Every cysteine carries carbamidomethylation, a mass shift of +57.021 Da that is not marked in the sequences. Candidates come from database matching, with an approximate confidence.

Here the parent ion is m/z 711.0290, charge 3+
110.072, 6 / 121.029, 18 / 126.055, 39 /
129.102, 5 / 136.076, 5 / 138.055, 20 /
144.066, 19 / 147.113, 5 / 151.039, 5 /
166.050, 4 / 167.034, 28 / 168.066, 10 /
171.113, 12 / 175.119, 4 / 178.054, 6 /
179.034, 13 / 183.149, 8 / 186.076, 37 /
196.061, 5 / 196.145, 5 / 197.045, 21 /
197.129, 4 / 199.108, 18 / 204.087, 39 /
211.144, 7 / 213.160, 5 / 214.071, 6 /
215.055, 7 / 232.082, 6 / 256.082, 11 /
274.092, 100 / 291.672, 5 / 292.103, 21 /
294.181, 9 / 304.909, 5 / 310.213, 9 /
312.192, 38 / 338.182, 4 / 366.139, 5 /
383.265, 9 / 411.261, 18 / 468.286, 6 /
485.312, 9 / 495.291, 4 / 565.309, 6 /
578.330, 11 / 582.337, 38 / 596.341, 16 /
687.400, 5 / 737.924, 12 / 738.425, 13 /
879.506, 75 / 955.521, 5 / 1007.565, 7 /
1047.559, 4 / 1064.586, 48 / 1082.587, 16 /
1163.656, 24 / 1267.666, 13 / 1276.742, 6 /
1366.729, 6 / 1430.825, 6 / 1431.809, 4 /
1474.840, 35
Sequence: TPIVGQPSIPGGPVR with O-linked sugar of composition HexNAc1Hex1NeuAc1 (+656.228 Da); the site is not settled
Confidence: 90%
What each peak is:
| m/z | ion |
|---|---|
| 138.055 | HexNAc fragment |
| 144.066 | HexNAc fragment |
| 168.066 | HexNAc-2H2O |
| 171.113 | a2 |
| 175.119 | y1 |
| 183.149 | int(PI-CO) |
| 186.076 | HexNAc-H2O |
| 197.129 | int(PV) |
| 199.108 | b2 |
| 204.087 | HexNAc |
| 211.144 | int(PI) |
| 213.160 | int(IV) |
| 274.092 | NeuAc-H2O |
| 291.672 | y6++ |
| 292.103 | NeuAc |
| 294.181 | b3-H2O |
| 310.213 | int(PIV) |
| 312.192 | b3 |
| 366.139 | HexHexNAc |
| 383.265 | a4 |
| 411.261 | b4 |
| 468.286 | b5 |
| 495.291 | int(PIVGQ) |
| 565.309 | y6-NH3 |
| 578.330 | b6-H2O |
| 582.337 | y6 |
| 596.341 | b6 |
| 687.400 | y14++ |
| 737.924 | Y0++ |
| 738.425 | Y0++ iso1 |
| 879.506 | y9 |
| 1007.565 | y10 |
| 1047.559 | y11-NH3 |
| 1064.586 | y11 |
| 1163.656 | y12 |
| 1276.742 | y13 |
| 1474.840 | Y0 |

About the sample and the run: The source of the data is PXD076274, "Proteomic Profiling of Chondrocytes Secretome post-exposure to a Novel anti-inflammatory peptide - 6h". In terms of species, the sample is from Homo sapiens. The sample: strain: SW1353. The protease here was trypsin. The measurements were made on Q Exactive HF.